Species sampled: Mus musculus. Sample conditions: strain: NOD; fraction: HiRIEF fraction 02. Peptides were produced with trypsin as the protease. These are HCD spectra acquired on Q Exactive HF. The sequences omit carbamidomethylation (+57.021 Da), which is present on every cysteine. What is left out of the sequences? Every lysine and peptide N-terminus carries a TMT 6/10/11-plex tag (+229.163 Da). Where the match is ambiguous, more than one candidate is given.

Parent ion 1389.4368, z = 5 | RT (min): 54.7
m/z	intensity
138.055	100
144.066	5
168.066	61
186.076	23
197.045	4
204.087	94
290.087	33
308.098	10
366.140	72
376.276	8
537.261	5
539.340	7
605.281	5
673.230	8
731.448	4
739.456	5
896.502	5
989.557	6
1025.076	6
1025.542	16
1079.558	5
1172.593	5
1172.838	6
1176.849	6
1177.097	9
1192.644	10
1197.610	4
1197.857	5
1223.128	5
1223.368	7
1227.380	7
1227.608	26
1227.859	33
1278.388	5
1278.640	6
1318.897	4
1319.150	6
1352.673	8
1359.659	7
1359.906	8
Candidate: no confident match
Observed mass: 6942.148 Da